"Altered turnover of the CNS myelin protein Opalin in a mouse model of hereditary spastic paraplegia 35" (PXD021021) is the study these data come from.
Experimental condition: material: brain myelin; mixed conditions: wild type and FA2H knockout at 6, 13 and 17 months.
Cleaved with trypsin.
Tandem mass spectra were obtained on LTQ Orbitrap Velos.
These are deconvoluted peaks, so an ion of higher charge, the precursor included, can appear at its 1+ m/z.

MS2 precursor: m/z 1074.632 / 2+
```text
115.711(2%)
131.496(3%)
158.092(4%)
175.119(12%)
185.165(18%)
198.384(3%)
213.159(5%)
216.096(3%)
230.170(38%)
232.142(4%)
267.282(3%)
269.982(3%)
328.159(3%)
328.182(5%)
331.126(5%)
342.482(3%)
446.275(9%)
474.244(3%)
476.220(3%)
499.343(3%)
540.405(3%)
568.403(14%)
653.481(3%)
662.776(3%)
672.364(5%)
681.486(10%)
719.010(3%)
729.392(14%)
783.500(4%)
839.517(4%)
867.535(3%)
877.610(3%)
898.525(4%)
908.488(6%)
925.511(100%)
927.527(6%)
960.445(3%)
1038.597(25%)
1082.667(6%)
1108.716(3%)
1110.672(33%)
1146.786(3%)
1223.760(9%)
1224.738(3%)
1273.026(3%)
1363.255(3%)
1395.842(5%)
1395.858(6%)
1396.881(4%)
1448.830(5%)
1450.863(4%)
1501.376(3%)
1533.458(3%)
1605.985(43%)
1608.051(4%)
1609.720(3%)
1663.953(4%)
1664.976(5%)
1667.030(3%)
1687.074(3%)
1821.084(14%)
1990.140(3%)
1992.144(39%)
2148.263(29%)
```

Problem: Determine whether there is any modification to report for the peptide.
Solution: Yes. On the peptide: a TMT 6/10/11-plex tag on K9.

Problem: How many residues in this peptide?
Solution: Length: 19 residues.

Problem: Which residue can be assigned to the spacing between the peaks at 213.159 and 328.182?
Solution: Gap: 115.023 | Match: aspartate (D) | Residue mass: 115.027

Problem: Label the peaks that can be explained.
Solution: 175.119 [y(1)], 232.142 [y(2)], 446.275 [y(4)], 672.364 [y(6)], 729.392 [y(7)], 925.511 [y(9)], 1038.597 [y(10)], 1395.858 [y(11)], 1605.985 [y(13)], 867.535 [y(15) 2+], 1821.084 [y(16)], 213.159 [b(2)], 328.182 [b(3)], 1110.672 [b(9)], 1223.760 [b(10)], 158.092 [y(1)-NH3], 908.488 [y(9)-NH3], 185.165 [a(2)], 2148.263 [precursor], 216.096 [int SGA], 331.126 [int DSGA], 568.403 [int PIK[+229.1629]], 681.486 [int PIK[+229.1629]I], 877.610 [int PIK[+229.1629]IPV], 230.170 [intact tag]

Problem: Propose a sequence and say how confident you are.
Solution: VLDSGAPIK[+229.1629]IPVGPETLGR - 0.99

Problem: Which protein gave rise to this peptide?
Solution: ATP synthase F(1) complex catalytic subunit beta, mitochondrial (Atp5f1b, P56480), residues 125 to 143.

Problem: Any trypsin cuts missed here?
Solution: 1: after K9.

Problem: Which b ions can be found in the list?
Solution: b2, b3, b9 and b10.

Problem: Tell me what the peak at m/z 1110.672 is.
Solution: What appears at m/z 1110.672 is b(9), namely the first 9 residues (VLDSGAPIK), charge 1+.